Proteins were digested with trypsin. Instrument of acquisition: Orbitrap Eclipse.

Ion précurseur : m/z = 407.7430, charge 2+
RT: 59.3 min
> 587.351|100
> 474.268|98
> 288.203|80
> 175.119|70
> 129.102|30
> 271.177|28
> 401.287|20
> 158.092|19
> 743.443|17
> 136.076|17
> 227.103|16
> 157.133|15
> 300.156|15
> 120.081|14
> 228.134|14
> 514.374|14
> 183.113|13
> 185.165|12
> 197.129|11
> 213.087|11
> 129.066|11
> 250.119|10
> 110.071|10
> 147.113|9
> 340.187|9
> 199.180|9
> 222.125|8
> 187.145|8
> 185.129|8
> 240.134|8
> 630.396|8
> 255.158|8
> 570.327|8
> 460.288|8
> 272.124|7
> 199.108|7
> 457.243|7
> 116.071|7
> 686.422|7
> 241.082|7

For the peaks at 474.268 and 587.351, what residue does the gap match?
Delta = 113.083; match: leucine or isoleucine (L/I) (residue mass 113.084).

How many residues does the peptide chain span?
8 residues.

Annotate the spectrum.
175.119 [y1], 288.203 [y2], 474.268 [y4], 587.351 [y5], 686.422 [y6], 743.443 [y7], 129.066 [b2], 228.134 [b3], 158.092 [y1-NH3], 271.177 [y2-NH3], 457.243 [y4-NH3], 570.327 [y5-NH3], 300.156 [internal LGE]

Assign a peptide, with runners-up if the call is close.
AGVLGEIR - 99%

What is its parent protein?
Isoniazid-induced protein IniA (iniA, P9WJ99), residues 307 to 314.

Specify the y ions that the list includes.
y1, y2, y4, y5, y6 and y7.